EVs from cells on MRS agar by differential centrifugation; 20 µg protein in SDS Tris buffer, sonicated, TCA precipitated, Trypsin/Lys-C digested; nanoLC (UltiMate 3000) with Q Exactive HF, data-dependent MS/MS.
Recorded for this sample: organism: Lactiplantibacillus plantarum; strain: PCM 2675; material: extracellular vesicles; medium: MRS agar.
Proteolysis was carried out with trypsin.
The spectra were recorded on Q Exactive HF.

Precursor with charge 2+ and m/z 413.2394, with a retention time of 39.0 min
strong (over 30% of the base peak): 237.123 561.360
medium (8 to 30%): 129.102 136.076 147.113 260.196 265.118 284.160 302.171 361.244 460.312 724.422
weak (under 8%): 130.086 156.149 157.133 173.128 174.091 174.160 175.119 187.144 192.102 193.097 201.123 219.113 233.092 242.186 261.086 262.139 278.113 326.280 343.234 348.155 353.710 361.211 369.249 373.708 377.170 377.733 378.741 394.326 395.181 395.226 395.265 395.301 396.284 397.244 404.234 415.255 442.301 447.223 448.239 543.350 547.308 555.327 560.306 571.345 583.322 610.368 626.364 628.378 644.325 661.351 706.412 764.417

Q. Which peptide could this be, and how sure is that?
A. TYTVTLK, probability 99%

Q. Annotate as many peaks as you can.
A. 129.102 y1-H2O; 130.086 y1-NH3; 136.076 imm Y; 147.113 y1; 173.128 int. TV-CO; 201.123 int. TV; 237.123 a2; 242.186 y2-H2O; 260.196 y2; 265.118 b2; 284.160 int. TVT-H2O; 302.171 int. TVT; 343.234 y3-H2O; 348.155 b3-H2O; 353.710 y6-H2O++; 361.244 y3; 404.234 precursor-H2O++; 415.255 int. TVTL; 442.301 y4-H2O; 447.223 b4-H2O; 460.312 y4; 543.350 y5-H2O; 561.360 y5; 661.351 b6-H2O; 706.412 y6-H2O; 724.422 y6

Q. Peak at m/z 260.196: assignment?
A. m/z 260.196 represents y2, namely the last 2 residues (LK), charge 1+.

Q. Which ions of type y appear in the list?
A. y1, y2, y3, y4, y5 and y6.